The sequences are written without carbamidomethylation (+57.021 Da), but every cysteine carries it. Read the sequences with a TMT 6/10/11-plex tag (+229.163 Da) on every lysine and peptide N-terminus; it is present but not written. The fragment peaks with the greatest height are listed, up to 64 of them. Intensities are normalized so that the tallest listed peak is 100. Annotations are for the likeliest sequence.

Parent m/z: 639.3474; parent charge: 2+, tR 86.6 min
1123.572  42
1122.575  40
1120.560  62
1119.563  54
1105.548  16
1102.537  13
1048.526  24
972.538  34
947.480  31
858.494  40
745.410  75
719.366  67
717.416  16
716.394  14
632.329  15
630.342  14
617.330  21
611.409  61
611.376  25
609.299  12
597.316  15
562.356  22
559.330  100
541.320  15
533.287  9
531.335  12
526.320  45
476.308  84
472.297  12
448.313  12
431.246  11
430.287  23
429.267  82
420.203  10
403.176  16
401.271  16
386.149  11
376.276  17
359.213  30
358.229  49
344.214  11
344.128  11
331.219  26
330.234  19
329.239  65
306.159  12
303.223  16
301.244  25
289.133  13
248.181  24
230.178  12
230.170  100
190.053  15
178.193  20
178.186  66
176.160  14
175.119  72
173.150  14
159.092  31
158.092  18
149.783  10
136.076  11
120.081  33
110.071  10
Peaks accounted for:
- 175.119: y1+ +R
- 306.159: y2+ +M
- 420.203: y3+ +N
- 533.287: y4+ +L
- 719.366: y5+ +W
- 947.480: y7+ +VE
- 331.219: b1+ +T
- 430.287: b2+ +V
- 559.330: b3+ +E
- 745.410: b4+ +W
- 858.494: b5+ +L
- 972.538: b6+ +N
- 158.092: y1-NH3+
- 289.133: y2-NH3+
- 403.176: y3-NH3+
- 541.320: b3-H2O+
- 303.223: a1+
- 531.335: a3+
- 717.416: a4+
- 630.342: p-H2O++
- 159.092: immonium W
- 230.170: tag ion
Candidate: TVEWLNMR, 99%
Mods: only the fixed ones; Theoretical neutral mass: 1276.6801 Da

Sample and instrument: Derived from Homo sapiens. The study examines how exposure to conventional glucose-based peritoneal dialysis fluid changes the proteome of peritoneal vascular endothelium. Omental arterioles were micro-dissected from biopsies of children on peritoneal dialysis and of age-matched controls with normal renal function, then compared by TMT multiplexed proteomics; a parallel in vitro endothelial cell model tested dialysis fluid with and without alanyl-glutamine. Digested with trypsin. These are HCD spectra acquired on Q Exactive.